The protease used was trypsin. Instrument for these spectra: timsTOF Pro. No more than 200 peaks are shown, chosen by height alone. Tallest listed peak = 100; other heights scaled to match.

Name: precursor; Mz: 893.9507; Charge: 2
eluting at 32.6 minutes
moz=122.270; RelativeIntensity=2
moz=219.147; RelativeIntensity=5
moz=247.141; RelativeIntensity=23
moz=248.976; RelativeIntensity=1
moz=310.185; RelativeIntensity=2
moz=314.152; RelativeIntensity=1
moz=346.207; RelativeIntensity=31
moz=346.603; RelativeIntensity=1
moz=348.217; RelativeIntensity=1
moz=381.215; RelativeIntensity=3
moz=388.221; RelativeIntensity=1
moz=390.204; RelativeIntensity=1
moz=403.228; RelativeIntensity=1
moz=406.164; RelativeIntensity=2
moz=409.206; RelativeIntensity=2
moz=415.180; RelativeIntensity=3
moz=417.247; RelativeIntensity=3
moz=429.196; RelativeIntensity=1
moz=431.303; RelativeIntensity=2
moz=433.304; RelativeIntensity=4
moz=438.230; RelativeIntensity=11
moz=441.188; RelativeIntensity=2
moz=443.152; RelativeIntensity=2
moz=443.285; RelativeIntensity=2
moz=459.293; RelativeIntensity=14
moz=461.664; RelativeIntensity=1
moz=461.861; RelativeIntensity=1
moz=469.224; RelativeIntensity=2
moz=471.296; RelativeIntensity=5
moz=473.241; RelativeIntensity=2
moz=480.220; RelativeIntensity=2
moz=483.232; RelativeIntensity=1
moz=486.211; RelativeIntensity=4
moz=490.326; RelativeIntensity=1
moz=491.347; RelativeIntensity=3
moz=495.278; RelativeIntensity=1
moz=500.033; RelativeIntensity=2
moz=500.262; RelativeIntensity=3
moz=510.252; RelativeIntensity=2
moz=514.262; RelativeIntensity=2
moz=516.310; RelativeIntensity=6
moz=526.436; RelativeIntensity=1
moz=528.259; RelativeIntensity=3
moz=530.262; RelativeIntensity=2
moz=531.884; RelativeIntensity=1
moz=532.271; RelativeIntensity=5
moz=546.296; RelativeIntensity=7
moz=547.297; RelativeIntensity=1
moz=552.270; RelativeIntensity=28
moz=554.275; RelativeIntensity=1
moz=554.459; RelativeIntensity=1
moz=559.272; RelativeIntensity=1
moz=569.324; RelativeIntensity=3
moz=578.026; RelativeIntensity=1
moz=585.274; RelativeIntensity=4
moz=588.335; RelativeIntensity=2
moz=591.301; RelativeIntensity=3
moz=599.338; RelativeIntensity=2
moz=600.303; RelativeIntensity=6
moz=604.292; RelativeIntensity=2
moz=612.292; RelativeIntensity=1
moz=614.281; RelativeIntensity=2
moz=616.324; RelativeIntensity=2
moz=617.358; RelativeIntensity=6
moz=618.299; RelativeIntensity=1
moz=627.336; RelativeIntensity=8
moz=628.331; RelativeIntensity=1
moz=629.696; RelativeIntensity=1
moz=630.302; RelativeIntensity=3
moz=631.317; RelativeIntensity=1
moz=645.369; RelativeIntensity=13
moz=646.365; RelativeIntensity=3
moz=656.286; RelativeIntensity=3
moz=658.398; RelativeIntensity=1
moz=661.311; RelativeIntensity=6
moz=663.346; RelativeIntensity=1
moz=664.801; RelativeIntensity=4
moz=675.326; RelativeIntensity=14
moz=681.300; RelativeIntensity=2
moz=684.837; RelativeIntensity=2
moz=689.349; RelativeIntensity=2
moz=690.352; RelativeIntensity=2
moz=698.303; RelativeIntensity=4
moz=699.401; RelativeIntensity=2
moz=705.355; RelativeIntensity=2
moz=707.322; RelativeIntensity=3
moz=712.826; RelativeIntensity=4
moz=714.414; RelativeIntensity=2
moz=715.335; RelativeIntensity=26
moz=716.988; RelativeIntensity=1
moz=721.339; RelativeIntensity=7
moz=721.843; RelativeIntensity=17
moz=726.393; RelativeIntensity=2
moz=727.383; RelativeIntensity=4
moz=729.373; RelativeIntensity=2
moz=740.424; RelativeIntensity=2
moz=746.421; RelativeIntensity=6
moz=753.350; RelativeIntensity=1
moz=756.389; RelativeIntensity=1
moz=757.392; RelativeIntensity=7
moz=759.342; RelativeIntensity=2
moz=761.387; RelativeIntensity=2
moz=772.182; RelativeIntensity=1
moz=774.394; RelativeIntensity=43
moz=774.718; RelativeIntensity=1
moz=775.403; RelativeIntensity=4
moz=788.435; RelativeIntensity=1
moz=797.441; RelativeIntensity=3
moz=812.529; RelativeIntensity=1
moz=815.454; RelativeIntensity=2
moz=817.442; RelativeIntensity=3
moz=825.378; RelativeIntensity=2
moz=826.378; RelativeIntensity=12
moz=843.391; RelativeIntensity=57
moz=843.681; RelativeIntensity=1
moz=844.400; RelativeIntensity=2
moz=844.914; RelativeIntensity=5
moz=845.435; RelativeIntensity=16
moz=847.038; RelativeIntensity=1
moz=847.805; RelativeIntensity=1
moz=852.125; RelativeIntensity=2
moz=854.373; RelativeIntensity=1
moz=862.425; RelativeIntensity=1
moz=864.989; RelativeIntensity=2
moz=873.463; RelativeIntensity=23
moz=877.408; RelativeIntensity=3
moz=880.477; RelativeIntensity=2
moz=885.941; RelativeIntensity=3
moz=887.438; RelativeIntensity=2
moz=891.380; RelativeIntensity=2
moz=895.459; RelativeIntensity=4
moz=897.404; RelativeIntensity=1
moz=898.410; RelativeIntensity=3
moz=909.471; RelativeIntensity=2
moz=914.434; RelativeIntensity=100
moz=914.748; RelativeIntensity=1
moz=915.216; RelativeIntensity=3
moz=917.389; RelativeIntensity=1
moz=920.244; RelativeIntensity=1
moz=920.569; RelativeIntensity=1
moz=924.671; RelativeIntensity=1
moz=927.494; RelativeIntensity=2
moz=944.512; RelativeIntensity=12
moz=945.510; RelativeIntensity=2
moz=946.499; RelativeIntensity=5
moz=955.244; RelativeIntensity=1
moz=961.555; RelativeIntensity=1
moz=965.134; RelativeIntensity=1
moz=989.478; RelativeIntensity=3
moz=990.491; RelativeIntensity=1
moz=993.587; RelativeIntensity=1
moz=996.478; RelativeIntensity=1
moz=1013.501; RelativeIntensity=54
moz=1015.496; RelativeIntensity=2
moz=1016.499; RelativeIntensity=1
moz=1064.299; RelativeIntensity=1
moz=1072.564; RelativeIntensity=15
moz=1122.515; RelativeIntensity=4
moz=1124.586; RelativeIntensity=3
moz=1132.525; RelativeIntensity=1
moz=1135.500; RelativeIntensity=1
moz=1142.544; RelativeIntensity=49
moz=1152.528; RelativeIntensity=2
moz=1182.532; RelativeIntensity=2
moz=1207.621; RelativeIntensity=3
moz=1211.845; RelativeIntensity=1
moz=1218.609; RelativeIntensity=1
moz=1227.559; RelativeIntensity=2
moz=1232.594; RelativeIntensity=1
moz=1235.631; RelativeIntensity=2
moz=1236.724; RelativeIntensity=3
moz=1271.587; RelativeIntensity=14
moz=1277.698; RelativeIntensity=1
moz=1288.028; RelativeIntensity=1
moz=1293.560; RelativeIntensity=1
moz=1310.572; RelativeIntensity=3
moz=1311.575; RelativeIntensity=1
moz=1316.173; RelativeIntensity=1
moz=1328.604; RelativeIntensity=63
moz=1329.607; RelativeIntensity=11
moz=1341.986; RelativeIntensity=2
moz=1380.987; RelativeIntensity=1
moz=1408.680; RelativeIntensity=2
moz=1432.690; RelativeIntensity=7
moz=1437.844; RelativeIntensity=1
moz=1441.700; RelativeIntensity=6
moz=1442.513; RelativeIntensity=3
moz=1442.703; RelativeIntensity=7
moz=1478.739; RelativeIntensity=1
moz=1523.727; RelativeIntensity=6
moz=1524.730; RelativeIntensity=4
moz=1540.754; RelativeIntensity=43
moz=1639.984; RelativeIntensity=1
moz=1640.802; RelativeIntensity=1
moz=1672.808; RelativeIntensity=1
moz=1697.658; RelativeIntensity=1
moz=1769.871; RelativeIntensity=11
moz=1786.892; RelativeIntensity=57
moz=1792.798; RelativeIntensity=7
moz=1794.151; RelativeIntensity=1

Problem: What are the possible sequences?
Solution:
* VFVLGEEVAQYNGAYK	almost certain

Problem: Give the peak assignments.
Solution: a2 = 219.147; b2 = 247.141; b3 = 346.207; y3 = 381.215; GEEV internal = 415.180; FVLG internal = 417.247; LGEE internal = 429.196; y4 = 438.230; b4 = 459.293; b5 = 516.310; y5 = 552.270; a6 = 617.358; b6-H2O = 627.336; b6 = 645.369; y12-NH3++ = 656.286; y12++ = 664.801; y6-NH3 = 698.303; y13-NH3++ = 712.826; y6 = 715.335; y13++ = 721.339; b7-H2O = 756.389; b7 = 774.394; b7 isotope = 775.403; y7-NH3 = 826.378; y7 = 843.391; y7 isotope = 844.400; b8 = 873.463; y8-NH3 = 897.404; y8 = 914.434; b9 = 944.512; b9 isotope = 945.510; y9-NH3 = 996.478; y9 = 1013.501; b10 = 1072.564; y10 = 1142.544; a11 = 1207.621; b11-NH3 = 1218.609; b11 = 1235.631; y11 = 1271.587; y12-H2O = 1310.572; y12-H2O isotope = 1311.575; y12 = 1328.604; y12 isotope = 1329.607; y13 = 1441.700; y13 isotope = 1442.703; y14-NH3 = 1523.727; y14-NH3 isotope = 1524.730; y14 = 1540.754; b15 = 1640.802; prec = 1786.892

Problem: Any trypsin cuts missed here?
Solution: No, none.

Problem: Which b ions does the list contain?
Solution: b2, b3, b4, b5, b6, b7, b8, b9, b10, b11 and b15.

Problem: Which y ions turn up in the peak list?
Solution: y3, y4, y5, y6, y7, y8, y9, y10, y11, y12, y13 and y14.